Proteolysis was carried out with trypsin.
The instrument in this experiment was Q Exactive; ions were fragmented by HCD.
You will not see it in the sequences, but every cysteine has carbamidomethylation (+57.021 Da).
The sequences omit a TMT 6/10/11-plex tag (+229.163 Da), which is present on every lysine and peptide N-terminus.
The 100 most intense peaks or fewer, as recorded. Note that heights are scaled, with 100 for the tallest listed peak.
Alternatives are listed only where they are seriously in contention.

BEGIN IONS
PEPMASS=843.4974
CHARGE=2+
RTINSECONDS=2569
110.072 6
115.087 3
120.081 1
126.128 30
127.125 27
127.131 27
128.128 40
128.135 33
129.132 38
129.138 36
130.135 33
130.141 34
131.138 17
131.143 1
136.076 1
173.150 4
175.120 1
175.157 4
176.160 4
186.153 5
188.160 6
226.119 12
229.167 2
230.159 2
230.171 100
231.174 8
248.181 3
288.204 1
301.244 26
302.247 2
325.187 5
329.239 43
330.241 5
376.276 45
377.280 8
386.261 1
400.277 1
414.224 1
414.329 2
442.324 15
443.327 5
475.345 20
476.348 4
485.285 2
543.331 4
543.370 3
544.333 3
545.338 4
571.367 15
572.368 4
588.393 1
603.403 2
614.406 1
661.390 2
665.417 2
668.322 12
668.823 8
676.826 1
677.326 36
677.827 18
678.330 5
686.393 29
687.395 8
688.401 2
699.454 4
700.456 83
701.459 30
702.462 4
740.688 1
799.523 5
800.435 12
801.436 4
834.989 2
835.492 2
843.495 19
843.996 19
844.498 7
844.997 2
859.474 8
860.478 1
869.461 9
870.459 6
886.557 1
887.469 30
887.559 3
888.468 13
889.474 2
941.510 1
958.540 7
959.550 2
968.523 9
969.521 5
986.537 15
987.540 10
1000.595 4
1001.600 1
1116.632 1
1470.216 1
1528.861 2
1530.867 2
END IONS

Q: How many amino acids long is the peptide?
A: Number of residues: 11.

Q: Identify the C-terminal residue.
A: K = lysine.

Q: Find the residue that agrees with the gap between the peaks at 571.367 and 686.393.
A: Gap: 115.026 | Match: aspartate (D) | Residue mass: 115.027

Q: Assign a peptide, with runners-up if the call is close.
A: VLEDNSVPQVK - high, 99%

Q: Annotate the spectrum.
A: 126.128 (reporter ion) | 127.125 (reporter ion) | 127.131 (reporter ion) | 128.128 (reporter ion) | 128.135 (reporter ion) | 129.132 (reporter ion) | 129.138 (reporter ion) | 130.135 (reporter ion) | 130.141 (reporter ion) | 131.138 (reporter ion) | 131.143 (reporter ion) | 226.119 (PQ internal) | 230.171 (intact tag) | 231.174 (intact tag isotope) | 301.244 (a1) | 302.247 (a1 isotope) | 325.187 (VPQ internal) | 329.239 (b1) | 330.241 (b1 isotope) | 376.276 (y1) | 377.280 (y1 isotope) | 414.329 (a2) | 442.324 (b2) | 443.327 (b2 isotope) | 475.345 (y2) | 476.348 (y2 isotope) | 543.370 (a3) | 571.367 (b3) | 572.368 (b3 isotope) | 603.403 (y3) | 686.393 (b4) | 687.395 (b4 isotope) | 688.401 (b4 2nd isotope) | 700.456 (y4) | 701.459 (y4 isotope) | 702.462 (y4 2nd isotope) | 799.523 (y5) | 800.435 (b5) | 801.436 (b5 isotope) | 834.989 (p-NH3++) | 835.492 (p-NH3++ isotope) | 843.495 (p++) | 843.996 (p++ isotope) | 844.498 (p++ 2nd isotope) | 844.997 (p++ 3rd isotope) | 859.474 (a6) | 860.478 (a6 isotope) | 869.461 (b6-H2O) | 870.459 (b6-H2O isotope) | 886.557 (y6) | 887.469 (b6) | 888.468 (b6 isotope) | 889.474 (b6 2nd isotope) | 958.540 (a7) | 959.550 (a7 isotope) | 968.523 (b7-H2O) | 969.521 (b7-H2O isotope) | 986.537 (b7) | 987.540 (b7 isotope) | 1000.595 (y7) | 1001.600 (y7 isotope)